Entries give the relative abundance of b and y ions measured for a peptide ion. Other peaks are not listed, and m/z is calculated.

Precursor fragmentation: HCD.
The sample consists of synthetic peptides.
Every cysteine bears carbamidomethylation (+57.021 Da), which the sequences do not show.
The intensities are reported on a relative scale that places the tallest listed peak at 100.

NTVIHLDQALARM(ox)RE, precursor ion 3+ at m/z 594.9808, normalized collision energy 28
> 148.060 3 "y1"
> 216.098 30 "b2"
> 315.166 23 "b3"
> 428.250 5 "b4"
> 495.761 15 "y8^2"
> 496.762 1 "b9^2"
> 553.275 11 "y9^2"
> 565.309 6 "b5"
> 609.817 28 "y10^2"
> 678.335 92 "y5"
> 734.888 100 "y12^2"
> 740.390 5 "b13^2"
> 784.422 51 "y13^2"
> 793.420 3 "b7"
> 834.946 3 "y14^2"

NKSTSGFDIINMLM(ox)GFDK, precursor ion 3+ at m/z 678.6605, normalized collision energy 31
> 147.113 7 "y1"
> 243.145 8 "b2"
> 262.140 13 "y2"
> 330.177 5 "b3"
> 361.677 1 "b7^2"
> 363.678 2 "y6^2"
> 409.208 4 "y3"
> 419.190 21 "b8^2"
> 429.198 2 "y7^2"
> 431.225 3 "b4"
> 466.230 26 "y4"
> 475.733 7 "b9^2"
> 486.220 3 "y8^2"
> 518.257 6 "b5"
> 532.275 1 "b10^2"
> 542.762 4 "y9^2"
> 575.278 8 "b6"
> 589.296 5 "b11^2"
> 613.265 32 "y5"
> 654.816 1 "b12^2"
> 722.347 10 "b7"
> 726.349 42 "y6"
> 837.374 100 "b8"
> 857.390 24 "y7"
> 950.458 58 "b9"
> 960.466 2 "y17^2"
> 971.432 72 "y8"
> 1063.542 7 "b10"
> 1084.517 18 "y9"
> 1177.585 6 "b11"

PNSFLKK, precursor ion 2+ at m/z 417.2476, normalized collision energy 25
> 147.113 73 "y1"
> 212.103 50 "b2"
> 275.208 17 "y2"
> 299.135 18 "b3"
> 388.292 10 "y3"
> 446.203 18 "b4"
> 535.360 14 "y4"
> 559.287 19 "b5"
> 622.392 72 "y5"
> 687.382 21 "b6"
> 736.435 100 "y6"

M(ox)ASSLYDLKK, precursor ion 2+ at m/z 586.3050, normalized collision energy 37
> 147.113 39 "y1"
> 219.080 100 "b2"
> 275.208 58 "y2"
> 306.112 14 "b3"
> 388.292 52 "y3"
> 390.237 2 "y6^2"
> 433.753 1 "y7^2"
> 477.269 4 "y8^2"
> 503.319 34 "y4"
> 666.382 47 "y5"
> 779.466 20 "y6"
> 866.498 38 "y7"
> 953.530 62 "y8"
> 1024.567 20 "y9"

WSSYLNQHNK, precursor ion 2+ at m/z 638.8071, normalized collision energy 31
> 147.113 37 "y1"
> 261.156 45 "y2"
> 274.119 25 "b2"
> 361.151 8 "b3"
> 398.215 38 "y3"
> 502.251 41 "y8^2"
> 545.767 42 "y9^2"
> 640.316 70 "y5"
> 753.400 62 "y6"
> 916.464 37 "y7"
> 1003.496 100 "y8"
> 1090.528 72 "y9"